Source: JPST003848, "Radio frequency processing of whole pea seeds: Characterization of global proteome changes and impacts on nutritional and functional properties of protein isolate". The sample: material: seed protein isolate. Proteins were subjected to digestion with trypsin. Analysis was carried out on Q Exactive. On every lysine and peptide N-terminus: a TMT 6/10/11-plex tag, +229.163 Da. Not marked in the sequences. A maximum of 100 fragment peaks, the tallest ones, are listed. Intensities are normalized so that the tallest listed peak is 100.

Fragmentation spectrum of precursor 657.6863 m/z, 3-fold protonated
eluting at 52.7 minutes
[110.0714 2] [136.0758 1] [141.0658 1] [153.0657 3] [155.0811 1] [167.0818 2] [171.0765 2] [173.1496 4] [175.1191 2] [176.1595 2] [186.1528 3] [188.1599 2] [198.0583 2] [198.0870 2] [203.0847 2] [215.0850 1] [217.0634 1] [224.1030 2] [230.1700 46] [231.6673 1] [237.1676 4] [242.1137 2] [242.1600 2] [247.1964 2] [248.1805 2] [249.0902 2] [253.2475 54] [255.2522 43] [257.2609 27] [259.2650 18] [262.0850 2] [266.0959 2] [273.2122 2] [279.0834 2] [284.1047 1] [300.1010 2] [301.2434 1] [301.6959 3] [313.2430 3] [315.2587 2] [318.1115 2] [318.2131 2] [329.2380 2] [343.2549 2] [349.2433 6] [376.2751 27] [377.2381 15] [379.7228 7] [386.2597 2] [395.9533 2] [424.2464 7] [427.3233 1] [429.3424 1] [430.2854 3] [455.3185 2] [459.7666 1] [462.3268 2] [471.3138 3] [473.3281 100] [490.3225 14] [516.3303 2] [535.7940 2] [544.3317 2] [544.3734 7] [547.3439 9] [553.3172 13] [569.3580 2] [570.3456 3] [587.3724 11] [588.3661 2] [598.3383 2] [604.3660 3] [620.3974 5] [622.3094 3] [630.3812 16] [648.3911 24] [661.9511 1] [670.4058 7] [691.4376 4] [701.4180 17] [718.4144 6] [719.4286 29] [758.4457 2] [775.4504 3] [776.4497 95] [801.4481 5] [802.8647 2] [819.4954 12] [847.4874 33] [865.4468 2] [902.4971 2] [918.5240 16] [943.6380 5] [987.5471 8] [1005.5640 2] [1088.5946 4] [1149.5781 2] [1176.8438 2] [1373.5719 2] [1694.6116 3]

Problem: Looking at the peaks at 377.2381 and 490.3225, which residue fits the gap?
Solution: The step is 113.0844; leucine or isoleucine (L/I) has residue mass 113.0841 and matches it.

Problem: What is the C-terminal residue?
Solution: K = lysine.

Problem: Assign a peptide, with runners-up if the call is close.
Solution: FIGTAGAASTM(+15.99)MNPK
P(correct): 98%

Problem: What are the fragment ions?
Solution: 230.17 whole tag, 237.17 y(2)++, 249.09 int TM(+15.99), 279.08 int M(+15.99)M, 349.24 a(1)+, 376.28 y(1)+, 377.24 b(1)+, 455.32 y(2)-H2O+, 462.33 a(2)+, 473.33 y(2)+, 490.32 b(2)+, 547.34 b(3)+, 569.36 y(3)-H2O+, 570.35 y(3)-NH3+, 587.37 y(3)+, 620.40 a(4)+, 630.38 b(4)-H2O+, 648.39 b(4)+, 691.44 a(5)+, 701.42 b(5)-H2O+, 718.41 y(4)+, 719.43 b(5)+, 758.45 b(6)-H2O+, 776.45 b(6)+, 801.45 y(5)-CH4SO+, 819.50 a(7)+, 847.49 b(7)+, 865.45 y(5)+, 902.50 y(6)-CH4SO+, 918.52 b(8)+, 987.55 b(9)-H2O+, 1005.56 b(9)+, 1088.59 b(10)-H2O+

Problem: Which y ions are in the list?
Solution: y1, y2, y3, y4 and y5.